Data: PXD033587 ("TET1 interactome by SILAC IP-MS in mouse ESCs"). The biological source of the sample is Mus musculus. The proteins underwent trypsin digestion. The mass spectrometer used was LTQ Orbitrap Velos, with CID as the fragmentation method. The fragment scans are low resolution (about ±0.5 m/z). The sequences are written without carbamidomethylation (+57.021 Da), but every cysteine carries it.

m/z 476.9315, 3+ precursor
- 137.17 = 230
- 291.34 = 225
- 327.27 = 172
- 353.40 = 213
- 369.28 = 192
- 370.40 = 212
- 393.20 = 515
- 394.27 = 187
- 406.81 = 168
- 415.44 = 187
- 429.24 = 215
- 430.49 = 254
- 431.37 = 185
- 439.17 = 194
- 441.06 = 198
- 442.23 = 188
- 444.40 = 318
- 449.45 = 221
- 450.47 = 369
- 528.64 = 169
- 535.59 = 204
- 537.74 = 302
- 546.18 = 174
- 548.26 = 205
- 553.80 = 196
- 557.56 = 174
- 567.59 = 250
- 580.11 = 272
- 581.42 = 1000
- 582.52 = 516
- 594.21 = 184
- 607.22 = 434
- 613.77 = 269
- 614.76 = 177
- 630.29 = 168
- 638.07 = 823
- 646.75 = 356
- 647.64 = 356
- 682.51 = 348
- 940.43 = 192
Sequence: K(+8)ESK(+8)EETPEVTK(+8) 99%
Modifications: a heavy SILAC label on K1, a heavy SILAC label on K4 and a heavy SILAC label on K12 | Molecular formula: C41[13C]18H101N9[15N]6O24 | Precursor error: +11.0 ppm | Matched intensity: 33% | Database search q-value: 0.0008 | Precursor neutral mass: 1427.773 Da | Order not shown by the fragments: E2-S3, P8-E9, V10-T11
Fragment annotation:
  581.42 y5
  291.34 y5^2+
  682.51 y6
  940.43 y8
  646.75 y11^2+
  353.40 b3
  537.74 b9^2+
  638.07 b11^2+
  137.17 y1-H2O